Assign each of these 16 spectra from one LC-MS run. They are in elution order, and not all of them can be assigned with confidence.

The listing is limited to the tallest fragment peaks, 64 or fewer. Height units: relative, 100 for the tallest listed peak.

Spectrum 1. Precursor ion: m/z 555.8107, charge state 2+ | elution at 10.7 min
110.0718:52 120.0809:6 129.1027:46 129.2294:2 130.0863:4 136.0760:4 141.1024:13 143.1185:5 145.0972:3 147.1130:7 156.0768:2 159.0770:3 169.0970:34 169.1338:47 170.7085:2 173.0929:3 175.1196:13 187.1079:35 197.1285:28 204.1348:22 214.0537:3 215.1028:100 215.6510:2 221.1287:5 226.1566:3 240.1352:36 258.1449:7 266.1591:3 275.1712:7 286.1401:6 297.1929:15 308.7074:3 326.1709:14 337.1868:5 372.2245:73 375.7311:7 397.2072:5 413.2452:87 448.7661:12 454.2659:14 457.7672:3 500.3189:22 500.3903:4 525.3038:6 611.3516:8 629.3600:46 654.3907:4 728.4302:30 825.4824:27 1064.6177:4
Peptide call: no confident match

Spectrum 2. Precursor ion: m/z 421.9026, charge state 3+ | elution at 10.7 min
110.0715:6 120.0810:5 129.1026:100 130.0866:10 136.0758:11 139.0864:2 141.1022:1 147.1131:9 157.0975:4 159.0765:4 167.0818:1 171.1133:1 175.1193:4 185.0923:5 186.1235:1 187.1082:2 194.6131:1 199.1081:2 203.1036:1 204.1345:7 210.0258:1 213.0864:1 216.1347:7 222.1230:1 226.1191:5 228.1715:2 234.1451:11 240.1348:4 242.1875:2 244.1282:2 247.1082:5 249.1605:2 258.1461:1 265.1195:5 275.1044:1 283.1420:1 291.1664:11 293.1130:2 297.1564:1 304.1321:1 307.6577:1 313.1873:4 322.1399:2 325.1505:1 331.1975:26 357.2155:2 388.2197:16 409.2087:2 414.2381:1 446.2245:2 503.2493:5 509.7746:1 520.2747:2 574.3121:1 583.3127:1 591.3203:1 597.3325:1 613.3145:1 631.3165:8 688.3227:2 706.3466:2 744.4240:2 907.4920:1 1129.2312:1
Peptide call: VKEYLKD(+57.02)PSK
Posterior probability: 45%
Other candidates: VKEYLK(+57.02)DPSK [20%]
Fragment annotation, taking the likeliest candidate:
147.11 → y1
234.15 → y2
331.20 → y3
503.25 → y4
744.42 → y6
907.49 → y7
228.17 → b2
357.22 → b3
520.27 → b4
129.10 → y1-H2O
130.09 → y1-NH3
216.13 → y2-H2O
313.19 → y3-H2O
157.10 → y3-H2O^2
307.66 → y5-NH3^2
574.31 → y9-NH3^2
414.24 → internal-LKD(+57.02)
136.08 → imm Y

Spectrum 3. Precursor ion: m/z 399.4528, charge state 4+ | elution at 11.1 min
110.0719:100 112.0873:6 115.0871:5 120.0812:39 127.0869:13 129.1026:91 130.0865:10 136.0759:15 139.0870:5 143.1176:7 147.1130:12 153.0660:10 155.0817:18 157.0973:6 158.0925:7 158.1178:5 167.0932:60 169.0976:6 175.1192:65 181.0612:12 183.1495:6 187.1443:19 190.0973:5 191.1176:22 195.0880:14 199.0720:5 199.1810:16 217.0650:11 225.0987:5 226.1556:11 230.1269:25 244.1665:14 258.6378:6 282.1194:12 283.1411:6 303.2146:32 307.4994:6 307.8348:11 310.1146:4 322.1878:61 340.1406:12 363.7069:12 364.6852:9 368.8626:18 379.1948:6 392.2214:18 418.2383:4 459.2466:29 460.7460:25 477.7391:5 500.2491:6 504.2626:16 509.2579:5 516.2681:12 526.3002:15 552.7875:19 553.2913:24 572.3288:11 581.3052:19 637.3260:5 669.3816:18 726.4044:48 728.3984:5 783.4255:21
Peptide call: M(+15.99)NTKPSH(+57.02)GPIHFR
Posterior probability: 60%
Other candidates: M(+15.99)NTKPSHGPIH(+57.02)FR [5%]
Fragment annotation, taking the likeliest candidate:
175.12 → y1
322.19 → y2
459.25 → y3
230.13 → y3^2
572.33 → y4
669.38 → y5
726.40 → y6
363.71 → y6^2
460.75 → y7^2
307.50 → y7^3
504.26 → y8^2
552.79 → y9^2
368.86 → y9^3
158.09 → y1-NH3
127.09 → internal-GP-CO
155.08 → internal-GP
226.16 → internal-KP
282.12 → internal-SH(+57.02)
110.07 → imm H
112.09 → imm R-NH3
120.08 → imm F
553.29 → y9^2+i

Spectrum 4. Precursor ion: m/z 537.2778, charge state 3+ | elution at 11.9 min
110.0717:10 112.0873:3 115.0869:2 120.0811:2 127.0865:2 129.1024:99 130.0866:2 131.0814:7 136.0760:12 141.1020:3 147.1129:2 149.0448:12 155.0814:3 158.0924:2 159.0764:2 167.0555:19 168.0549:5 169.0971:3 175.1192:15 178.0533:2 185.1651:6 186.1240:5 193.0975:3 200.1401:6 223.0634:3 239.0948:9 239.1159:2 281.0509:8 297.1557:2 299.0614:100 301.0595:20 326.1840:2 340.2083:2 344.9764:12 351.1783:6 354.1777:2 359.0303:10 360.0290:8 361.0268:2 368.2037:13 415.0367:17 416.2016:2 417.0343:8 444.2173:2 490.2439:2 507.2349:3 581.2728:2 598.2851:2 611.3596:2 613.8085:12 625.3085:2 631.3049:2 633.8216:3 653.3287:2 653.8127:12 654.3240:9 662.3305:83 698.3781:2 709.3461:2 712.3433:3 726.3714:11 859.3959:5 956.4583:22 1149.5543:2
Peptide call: SAKPGGRPFGGPPGD(+57.02)R
Posterior probability: 50%
Other candidates: none
Fragment annotation:
175.12 → y1
598.29 → y5
712.34 → y7
859.40 → y8
956.46 → y9
613.81 → y12^2
662.33 → y13^2
726.37 → y14^2
159.08 → b2
158.09 → y1-NH3
581.27 → y5-NH3
653.33 → y13-H2O^2
653.81 → y13-NH3^2
709.35 → b15-H2O^2
131.08 → a2
368.20 → internal-PGGR
112.09 → imm R-NH3
120.08 → imm F

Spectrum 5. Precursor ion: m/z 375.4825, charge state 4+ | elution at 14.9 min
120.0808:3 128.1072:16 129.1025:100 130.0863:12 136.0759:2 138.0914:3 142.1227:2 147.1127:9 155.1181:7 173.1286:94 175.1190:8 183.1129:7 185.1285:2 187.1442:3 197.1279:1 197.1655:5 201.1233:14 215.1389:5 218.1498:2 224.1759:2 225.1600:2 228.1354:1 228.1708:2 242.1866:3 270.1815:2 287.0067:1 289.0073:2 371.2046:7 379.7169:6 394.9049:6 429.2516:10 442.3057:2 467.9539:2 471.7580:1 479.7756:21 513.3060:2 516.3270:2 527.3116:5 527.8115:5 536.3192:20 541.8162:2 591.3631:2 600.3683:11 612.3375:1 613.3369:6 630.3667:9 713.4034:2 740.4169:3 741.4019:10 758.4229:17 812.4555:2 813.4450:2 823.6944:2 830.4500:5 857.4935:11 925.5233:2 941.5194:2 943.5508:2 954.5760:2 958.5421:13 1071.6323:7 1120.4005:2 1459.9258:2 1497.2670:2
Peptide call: VTVKLTVQNR(+14.02)QAK
Posterior probability: 85%
Other candidates: none
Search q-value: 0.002
Fragment annotation:
147.11 → y1
218.15 → y2
516.33 → y4
630.37 → y5
758.42 → y6
379.72 → y6^2
857.49 → y7
429.25 → y7^2
958.54 → y8
479.78 → y8^2
1071.63 → y9
536.32 → y9^2
600.37 → y10^2
201.12 → b2
129.10 → y1-H2O
130.09 → y1-NH3
613.34 → y5-NH3
741.40 → y6-NH3
371.20 → y6-NH3^2
941.52 → y8-NH3
527.31 → y9-H2O^2
591.36 → y10-H2O^2
183.11 → b2-H2O
173.13 → a2
187.14 → internal-LT-CO
197.13 → internal-LT-H2O
215.14 → internal-LT
228.14 → internal-VQ
228.17 → internal-VK
242.19 → internal-KL
442.31 → internal-TVKL
527.81 → y9-H2O^2+i

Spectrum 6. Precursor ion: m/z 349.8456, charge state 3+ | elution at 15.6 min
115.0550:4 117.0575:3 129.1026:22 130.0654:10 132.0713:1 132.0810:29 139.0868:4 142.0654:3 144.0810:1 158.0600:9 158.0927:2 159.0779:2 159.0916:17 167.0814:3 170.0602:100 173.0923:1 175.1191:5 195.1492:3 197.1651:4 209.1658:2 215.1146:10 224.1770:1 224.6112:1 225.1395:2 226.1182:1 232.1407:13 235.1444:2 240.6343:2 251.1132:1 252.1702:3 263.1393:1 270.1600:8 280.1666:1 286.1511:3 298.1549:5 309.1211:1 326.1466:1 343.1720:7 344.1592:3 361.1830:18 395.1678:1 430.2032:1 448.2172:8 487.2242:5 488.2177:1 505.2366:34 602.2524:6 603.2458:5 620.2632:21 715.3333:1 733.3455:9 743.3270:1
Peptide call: WKIDGSE(+57.02)R
Posterior probability: 60%
Other candidates: none
Fragment annotation:
175.12 → y1
361.18 → y2
448.22 → y3
224.61 → y3^2
505.24 → y4
620.26 → y5
733.35 → y6
158.09 → b2^2
343.17 → y2-H2O
344.16 → y2-NH3
430.20 → y3-H2O
487.22 → y4-H2O
602.25 → y5-H2O
715.33 → y6-H2O
298.15 → b2-NH3
159.09 → imm W

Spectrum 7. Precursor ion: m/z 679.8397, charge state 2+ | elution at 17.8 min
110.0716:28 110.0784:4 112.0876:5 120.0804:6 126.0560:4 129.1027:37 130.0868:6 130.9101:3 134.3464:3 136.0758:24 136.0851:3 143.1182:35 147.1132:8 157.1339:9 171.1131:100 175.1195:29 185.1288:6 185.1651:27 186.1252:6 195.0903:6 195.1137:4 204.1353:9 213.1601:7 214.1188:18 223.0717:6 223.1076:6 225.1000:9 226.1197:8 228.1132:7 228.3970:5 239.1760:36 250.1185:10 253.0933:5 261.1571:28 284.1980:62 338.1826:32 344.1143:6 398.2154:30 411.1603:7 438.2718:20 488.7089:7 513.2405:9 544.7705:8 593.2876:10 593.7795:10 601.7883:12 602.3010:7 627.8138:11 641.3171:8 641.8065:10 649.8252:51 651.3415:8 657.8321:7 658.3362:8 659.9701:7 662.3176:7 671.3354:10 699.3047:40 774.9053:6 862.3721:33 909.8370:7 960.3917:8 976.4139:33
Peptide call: VALVNYGEDH(+57.02)GK
Posterior probability: 70%
Other candidates: none
Fragment annotation:
147.11 → y1
204.14 → y2
398.22 → y3
513.24 → y4
699.30 → y6
862.37 → y7
976.41 → y8
488.71 → y8^2
171.11 → b2
284.20 → b3
129.10 → y1-H2O
130.09 → y1-NH3
186.13 → y2-H2O
143.12 → a2
157.13 → internal-AL-CO
185.13 → internal-AL
185.17 → internal-LV-CO
213.16 → internal-LV
214.12 → internal-VN
110.07 → imm H
136.08 → imm Y

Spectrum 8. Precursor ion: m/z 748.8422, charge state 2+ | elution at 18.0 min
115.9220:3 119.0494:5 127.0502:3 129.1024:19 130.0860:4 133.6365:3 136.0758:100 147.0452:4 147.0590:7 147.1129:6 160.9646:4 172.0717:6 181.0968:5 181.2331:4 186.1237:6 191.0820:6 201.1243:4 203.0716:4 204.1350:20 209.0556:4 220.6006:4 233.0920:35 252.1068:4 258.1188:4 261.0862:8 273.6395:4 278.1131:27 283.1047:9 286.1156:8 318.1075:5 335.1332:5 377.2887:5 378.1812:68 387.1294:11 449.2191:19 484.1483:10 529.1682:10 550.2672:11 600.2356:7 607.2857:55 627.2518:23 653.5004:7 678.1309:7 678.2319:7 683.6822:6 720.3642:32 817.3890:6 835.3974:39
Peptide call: YNGNNVDLGTAC(+71.04)GK
Posterior probability: 90%
Other candidates: none
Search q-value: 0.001
Fragment annotation:
147.11 → y1
204.14 → y2
378.18 → y3
449.22 → y4
550.27 → y5
607.29 → y6
720.36 → y7
835.40 → y8
278.11 → b2
335.13 → b3
129.10 → y1-H2O
130.09 → y1-NH3
186.12 → y2-H2O
817.39 → y8-H2O
261.09 → b2-NH3
318.11 → b3-NH3
172.07 → internal-NG
286.12 → internal-NGN
136.08 → imm Y

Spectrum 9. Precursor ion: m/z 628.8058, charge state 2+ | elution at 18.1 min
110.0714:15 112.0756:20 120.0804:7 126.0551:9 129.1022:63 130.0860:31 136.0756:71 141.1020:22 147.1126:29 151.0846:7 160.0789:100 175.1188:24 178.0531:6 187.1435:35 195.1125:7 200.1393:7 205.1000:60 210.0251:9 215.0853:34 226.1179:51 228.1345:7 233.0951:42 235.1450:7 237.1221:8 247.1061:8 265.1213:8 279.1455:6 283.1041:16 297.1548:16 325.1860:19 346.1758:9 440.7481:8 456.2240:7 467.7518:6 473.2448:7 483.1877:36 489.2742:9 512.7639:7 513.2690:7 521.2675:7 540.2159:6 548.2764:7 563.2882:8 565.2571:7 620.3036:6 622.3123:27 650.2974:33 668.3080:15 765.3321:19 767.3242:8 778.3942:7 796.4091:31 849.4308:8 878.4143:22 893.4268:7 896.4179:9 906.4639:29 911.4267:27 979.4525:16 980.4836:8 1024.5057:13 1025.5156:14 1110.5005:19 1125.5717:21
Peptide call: MTLDFHTNKK + a sodium ion in place of a proton (+21.982 Da) (site open)
Posterior probability: 90%
Other candidates: none
Fragment annotation:
147.11 → y1
911.43 → y7
456.22 → y7^2
1024.51 → y8
512.76 → y8^2
1125.57 → y9
563.29 → y9^2
233.10 → b2
346.18 → b3
483.19 → b4
767.32 → b6
1110.50 → b9
129.10 → y1-H2O
130.09 → y1-NH3
893.43 → y7-H2O
215.09 → b2-H2O
205.10 → a2
620.30 → precursor-NH3^2
110.07 → imm H
120.08 → imm F
513.27 → y8^2+i
1025.52 → y8+i

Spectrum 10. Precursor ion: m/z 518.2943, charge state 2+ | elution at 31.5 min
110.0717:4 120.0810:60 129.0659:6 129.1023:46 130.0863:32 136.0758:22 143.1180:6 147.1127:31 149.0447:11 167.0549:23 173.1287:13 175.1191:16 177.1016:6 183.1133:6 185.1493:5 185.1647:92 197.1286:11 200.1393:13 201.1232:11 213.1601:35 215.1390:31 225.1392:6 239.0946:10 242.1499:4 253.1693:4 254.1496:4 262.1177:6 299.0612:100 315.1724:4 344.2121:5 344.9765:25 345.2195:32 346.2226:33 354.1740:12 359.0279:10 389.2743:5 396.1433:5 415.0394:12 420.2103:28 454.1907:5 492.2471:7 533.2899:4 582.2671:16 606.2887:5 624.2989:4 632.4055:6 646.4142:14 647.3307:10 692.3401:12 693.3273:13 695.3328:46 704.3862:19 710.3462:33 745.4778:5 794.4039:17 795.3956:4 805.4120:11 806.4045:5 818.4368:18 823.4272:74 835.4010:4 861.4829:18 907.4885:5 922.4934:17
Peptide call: LVLQIDNAK, carrying a sodium ion in place of a proton (+21.982 Da) at an undetermined site
Posterior probability: 90%
Other candidates: none
Fragment annotation:
147.11 → y1
710.35 → y6
823.43 → y7
922.49 → y8
213.16 → b2
704.39 → b6
818.44 → b7
129.10 → y1-H2O
130.09 → y1-NH3
200.14 → y2-H2O
201.12 → y2-NH3
692.34 → y6-H2O
693.33 → y6-NH3
805.41 → y7-H2O
806.40 → y7-NH3
185.16 → a2

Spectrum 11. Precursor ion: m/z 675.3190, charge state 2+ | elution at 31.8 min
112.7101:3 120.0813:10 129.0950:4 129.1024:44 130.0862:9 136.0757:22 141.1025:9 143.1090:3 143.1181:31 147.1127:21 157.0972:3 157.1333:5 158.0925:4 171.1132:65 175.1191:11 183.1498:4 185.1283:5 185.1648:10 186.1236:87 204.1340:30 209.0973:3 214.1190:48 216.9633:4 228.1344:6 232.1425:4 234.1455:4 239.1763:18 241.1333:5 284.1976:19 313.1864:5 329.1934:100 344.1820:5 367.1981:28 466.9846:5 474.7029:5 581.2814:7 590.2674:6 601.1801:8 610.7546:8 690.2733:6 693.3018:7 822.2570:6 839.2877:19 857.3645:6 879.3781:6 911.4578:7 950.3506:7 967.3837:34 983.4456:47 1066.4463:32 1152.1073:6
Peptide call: VALVNYGEDYGK with a sodium ion in place of a proton (+21.982 Da) (unlocalised)
Posterior probability: 90%
Other candidates: none
Fragment annotation:
147.11 → y1
204.13 → y2
367.20 → y3
690.27 → y6
967.38 → y8
1066.45 → y9
590.27 → y10^2
171.11 → b2
284.20 → b3
983.45 → b9
129.10 → y1-H2O
130.09 → y1-NH3
186.12 → y2-H2O
950.35 → y8-NH3
143.12 → a2
157.13 → internal-AL-CO
185.13 → internal-AL
214.12 → internal-VN
136.08 → imm Y

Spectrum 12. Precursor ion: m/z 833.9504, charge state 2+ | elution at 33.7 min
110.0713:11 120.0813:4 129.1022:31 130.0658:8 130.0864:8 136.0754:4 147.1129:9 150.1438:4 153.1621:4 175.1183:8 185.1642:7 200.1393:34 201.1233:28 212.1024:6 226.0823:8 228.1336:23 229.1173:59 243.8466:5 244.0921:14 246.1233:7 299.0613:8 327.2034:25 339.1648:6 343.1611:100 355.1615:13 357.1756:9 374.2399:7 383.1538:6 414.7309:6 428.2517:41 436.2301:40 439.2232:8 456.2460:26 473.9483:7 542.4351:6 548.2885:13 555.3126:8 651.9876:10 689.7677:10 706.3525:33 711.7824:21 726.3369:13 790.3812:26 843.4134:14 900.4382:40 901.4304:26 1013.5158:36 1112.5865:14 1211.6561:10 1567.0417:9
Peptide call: VENIVVIGHSAC(+71.04)GGIK
Posterior probability: 75%
Other candidates: none
Fragment annotation:
147.11 → y1
374.24 → y4
548.29 → y5
706.35 → y7
843.41 → y8
900.44 → y9
1013.52 → y10
1112.59 → y11
1211.66 → y12
229.12 → b2
343.16 → b3
456.25 → b4
555.31 → b5
129.10 → y1-H2O
130.09 → y1-NH3
439.22 → b4-NH3
201.12 → a2
428.25 → a4
200.14 → internal-NI-CO
226.08 → internal-EN-H2O
228.13 → internal-NI
244.09 → internal-EN
327.20 → internal-NIV
339.16 → internal-ENI-H2O
357.18 → internal-ENI
110.07 → imm H

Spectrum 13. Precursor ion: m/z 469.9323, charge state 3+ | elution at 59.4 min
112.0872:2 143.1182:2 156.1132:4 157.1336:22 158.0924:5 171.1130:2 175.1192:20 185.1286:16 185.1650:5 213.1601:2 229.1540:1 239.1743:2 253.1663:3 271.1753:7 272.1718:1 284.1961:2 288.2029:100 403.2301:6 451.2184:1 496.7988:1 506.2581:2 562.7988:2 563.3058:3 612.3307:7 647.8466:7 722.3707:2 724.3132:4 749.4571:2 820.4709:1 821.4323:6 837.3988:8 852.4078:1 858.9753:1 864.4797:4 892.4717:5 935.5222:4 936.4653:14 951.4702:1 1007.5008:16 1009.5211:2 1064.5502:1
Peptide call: IAVLVGTITDDLR with a sodium ion in place of a proton (+21.982 Da); the site is not settled
Posterior probability: 90%
Other candidates: none
Fragment annotation:
175.12 → y1
288.20 → y2
403.23 → y3
506.26 → y9^2
562.80 → y10^2
612.33 → y11^2
647.85 → y12^2
185.13 → b2
284.20 → b3
158.09 → y1-NH3
271.18 → y2-NH3
157.13 → a2
143.12 → internal-AV-CO
171.11 → internal-AV
185.17 → internal-VL-CO
213.16 → internal-VL
112.09 → imm R-NH3

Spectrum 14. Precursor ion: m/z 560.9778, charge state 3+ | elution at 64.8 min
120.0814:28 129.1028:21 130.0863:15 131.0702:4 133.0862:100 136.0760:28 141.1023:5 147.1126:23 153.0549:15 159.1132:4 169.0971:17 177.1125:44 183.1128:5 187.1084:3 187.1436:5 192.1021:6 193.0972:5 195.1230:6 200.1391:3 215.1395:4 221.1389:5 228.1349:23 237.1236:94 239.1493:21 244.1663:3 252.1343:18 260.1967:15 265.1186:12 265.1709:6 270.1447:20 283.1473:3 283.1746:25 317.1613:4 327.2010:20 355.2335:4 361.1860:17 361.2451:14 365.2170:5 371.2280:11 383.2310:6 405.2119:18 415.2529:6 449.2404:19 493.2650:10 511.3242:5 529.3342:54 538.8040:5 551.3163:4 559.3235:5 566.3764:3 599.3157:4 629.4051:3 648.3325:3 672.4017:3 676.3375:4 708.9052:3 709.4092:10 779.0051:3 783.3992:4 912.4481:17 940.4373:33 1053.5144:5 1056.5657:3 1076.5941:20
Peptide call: TYLNLPSEIVPATLK with a sodium ion in place of a proton (+21.982 Da) (unlocalised)
Posterior probability: 90%
Other candidates: none
Fragment annotation:
147.11 → y1
260.20 → y2
361.25 → y3
529.33 → y5
265.17 → y5^2
1076.59 → y10
538.80 → y10^2
708.91 → y13^2
265.12 → b2
940.44 → b8
1053.51 → b9
129.10 → y1-H2O
130.09 → y1-NH3
415.25 → y4-NH3
511.32 → y5-H2O
237.12 → a2
912.45 → a8
252.13 → internal-PAT-H2O
270.14 → internal-PAT
383.23 → internal-PATL
136.08 → imm Y

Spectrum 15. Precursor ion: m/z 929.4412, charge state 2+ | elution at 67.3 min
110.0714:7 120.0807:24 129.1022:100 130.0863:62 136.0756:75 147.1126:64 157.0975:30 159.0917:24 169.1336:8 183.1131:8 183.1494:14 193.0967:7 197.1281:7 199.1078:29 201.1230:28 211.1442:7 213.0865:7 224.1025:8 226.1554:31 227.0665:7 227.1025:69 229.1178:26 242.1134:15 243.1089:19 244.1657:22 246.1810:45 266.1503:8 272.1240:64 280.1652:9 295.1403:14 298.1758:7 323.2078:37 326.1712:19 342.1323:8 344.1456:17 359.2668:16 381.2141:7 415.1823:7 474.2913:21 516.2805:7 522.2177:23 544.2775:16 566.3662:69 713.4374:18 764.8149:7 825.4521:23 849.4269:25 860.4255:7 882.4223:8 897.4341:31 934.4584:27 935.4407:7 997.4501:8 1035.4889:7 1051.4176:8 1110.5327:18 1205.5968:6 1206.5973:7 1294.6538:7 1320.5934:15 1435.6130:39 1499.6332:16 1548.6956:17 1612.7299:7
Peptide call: GVDLDALLDM(+15.99)STDDLVK with a sodium ion in place of a proton (+21.982 Da); the site is not settled
Posterior probability: 40%
Other candidates: none
Fragment annotation:
147.11 → y1
246.18 → y2
359.27 → y3
474.29 → y4
157.10 → b2
272.12 → b3
934.46 → b9
1499.63 → b14
1612.73 → b15
130.09 → y1-NH3
997.45 → y9-CH4SO
522.22 → y9-H2O^2
1110.53 → y10-CH4SO
1294.65 → y12-CH4SO
1320.59 → b13-CH4SO
129.10 → a2
344.15 → internal-DLD
415.18 → internal-DLDA

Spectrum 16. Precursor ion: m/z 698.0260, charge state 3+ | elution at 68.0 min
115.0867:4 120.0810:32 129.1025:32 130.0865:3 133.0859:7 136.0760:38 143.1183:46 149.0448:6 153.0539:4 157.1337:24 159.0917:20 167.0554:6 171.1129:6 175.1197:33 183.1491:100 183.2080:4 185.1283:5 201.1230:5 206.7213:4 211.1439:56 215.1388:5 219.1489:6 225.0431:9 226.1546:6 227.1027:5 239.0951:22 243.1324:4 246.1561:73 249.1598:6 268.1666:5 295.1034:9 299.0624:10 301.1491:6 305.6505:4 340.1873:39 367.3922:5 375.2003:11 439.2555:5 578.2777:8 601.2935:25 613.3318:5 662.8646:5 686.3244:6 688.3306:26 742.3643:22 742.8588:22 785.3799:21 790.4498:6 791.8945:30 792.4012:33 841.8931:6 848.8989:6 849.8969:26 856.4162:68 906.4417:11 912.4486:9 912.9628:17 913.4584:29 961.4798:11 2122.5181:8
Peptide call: unknown

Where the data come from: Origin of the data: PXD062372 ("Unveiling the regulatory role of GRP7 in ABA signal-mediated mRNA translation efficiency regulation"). Sample organism: Arabidopsis thaliana. Digest: trypsin. Ion dissociation was performed by HCD.